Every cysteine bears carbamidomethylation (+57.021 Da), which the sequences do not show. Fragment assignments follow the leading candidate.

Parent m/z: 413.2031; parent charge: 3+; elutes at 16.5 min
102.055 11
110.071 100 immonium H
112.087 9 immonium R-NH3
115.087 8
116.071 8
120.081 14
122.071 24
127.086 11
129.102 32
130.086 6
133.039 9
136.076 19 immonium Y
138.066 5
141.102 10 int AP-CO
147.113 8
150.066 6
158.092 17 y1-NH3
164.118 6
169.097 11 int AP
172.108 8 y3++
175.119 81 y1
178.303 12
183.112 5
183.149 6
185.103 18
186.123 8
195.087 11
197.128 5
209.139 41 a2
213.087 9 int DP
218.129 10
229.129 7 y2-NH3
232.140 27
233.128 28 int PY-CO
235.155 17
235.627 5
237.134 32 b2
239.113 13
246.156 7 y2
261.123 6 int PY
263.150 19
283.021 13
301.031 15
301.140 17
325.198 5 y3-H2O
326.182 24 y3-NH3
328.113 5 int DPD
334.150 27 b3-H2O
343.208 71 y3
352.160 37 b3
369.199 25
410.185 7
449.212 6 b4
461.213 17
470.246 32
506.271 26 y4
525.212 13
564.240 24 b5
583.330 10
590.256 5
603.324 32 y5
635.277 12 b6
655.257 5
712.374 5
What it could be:
1. HVDPDAPYPAR - confident
Monoisotopic mass: 1236.5887 Da | Error: -1.0 ppm | Explained intensity: 58% | Bonds covered: 9 of 10 | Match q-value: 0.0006 | From protein: Gelsolin-like domain-containing protein (O3P69_013724, A0AAW0SQ84) | Species: Scylla paramamosain | Residues whose order the peaks leave open: H1-V2

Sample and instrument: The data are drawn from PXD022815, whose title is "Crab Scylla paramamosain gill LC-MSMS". Sample: Scylla paramamosain. Digestion was done with trypsin. Mass spectrometer: Orbitrap Fusion Lumos. Fragmentation method: HCD.